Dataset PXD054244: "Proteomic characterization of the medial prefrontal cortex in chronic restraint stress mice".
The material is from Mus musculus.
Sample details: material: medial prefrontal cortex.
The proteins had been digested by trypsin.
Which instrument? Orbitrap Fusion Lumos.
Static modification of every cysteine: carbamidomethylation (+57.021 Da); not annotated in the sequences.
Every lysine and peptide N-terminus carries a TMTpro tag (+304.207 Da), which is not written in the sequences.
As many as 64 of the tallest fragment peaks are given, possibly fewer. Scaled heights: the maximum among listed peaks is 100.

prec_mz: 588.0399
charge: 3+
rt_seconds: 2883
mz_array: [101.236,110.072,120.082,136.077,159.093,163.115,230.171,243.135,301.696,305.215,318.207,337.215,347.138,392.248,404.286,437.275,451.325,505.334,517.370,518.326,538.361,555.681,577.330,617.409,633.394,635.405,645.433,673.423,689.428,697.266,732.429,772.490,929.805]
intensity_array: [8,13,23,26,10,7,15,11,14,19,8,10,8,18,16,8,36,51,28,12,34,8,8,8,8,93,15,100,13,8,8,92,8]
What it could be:
#1 SIPAVLEIPSK [0.99]
Calculated monoisotopic mass: 1761.0897 Da | Backbone bonds with an ion: 7 of 10 | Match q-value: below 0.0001 | Protein: V-type proton ATPase subunit F (Atp6v1f, Q9D1K2) | Location: 84-94 | Neutral mass: 1761.098 Da | Stretches of unproven order: P3-A4, L6-I8
Labelled peaks:
  243.135 int. LE
  305.215 whole tag
  318.207 y3(2+)
  392.248 b1
  451.325 y1
  505.334 b2
  538.361 y2
  635.405 y3
  673.423 b4
  772.490 b5